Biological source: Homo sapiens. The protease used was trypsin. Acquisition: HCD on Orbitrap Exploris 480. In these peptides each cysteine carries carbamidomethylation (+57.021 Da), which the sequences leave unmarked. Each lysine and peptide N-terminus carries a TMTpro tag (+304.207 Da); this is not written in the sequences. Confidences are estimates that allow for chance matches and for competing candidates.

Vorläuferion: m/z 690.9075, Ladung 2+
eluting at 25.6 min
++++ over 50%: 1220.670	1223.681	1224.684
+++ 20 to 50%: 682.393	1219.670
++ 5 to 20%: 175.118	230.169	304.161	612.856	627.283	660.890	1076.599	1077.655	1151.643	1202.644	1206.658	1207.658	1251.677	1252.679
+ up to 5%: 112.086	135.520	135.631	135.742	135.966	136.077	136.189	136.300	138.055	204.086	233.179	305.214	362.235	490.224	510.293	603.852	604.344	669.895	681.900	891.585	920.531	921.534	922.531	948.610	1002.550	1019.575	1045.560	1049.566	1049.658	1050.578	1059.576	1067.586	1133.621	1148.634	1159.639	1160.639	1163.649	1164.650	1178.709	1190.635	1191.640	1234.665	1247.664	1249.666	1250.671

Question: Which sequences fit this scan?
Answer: GPKGEER
Assignment confidence: almost certain

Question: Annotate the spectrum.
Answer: 112.086 -> immonium R-NH3; 175.118 -> y1; 304.161 -> y2; 305.214 -> whole tag; 362.235 -> b1; 490.224 -> y4; 510.293 -> y6++; 603.852 -> b6++; 681.900 -> p-H2O++; 682.393 -> p-NH3++; 891.585 -> b3; 922.531 -> y5; 948.610 -> b4; 1002.550 -> y6-NH3; 1019.575 -> y6; 1049.658 -> a5; 1077.655 -> b5